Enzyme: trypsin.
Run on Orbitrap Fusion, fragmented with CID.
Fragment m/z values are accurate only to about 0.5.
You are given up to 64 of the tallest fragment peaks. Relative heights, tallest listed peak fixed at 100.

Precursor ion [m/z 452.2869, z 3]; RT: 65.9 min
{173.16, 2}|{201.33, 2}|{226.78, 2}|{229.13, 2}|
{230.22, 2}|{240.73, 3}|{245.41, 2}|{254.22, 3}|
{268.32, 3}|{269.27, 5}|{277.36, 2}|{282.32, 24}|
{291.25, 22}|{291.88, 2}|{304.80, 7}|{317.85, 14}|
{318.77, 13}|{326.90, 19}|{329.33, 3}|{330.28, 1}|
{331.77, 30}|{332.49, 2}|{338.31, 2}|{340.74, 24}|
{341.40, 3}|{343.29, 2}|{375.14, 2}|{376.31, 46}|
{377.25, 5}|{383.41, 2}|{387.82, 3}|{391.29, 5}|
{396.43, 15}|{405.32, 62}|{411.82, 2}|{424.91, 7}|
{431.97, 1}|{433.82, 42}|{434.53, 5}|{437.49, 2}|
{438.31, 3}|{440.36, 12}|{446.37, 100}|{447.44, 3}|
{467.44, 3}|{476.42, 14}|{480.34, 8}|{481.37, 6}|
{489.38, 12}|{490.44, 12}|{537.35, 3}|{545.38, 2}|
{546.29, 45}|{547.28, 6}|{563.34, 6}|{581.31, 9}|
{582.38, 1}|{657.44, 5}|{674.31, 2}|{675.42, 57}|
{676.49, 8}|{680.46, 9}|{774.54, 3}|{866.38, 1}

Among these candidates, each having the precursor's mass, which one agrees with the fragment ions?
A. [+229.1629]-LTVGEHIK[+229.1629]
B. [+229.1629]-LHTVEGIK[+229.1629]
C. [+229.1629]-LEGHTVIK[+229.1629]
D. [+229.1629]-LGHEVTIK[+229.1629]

B, sequence [+229.1629]-LHTVEGIK[+229.1629]. Matching the b and y ions to the spectrum gives 7 for A, 20 for B, 7 for C and 10 for D.

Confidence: 99%
Labelled peaks: 240.73 [b2++], 282.32 [b3-H2O++], 291.25 [b3++], 331.77 [b4-H2O++], 340.74 [b4++], 376.31 [y1], 377.25 [y1 isotope], 387.82 [y5++], 396.43 [b5-H2O++], 405.32 [b5++], 433.82 [b6++], 438.31 [y6++], 446.37 [parent-H2O+++], 480.34 [b2], 489.38 [y2], 546.29 [y3], 547.28 [y3 isotope], 563.34 [b3-H2O], 581.31 [b3], 582.38 [b3 isotope], 657.44 [y4-H2O], 675.42 [y4], 676.49 [y4 isotope], 680.46 [b4], 774.54 [y5]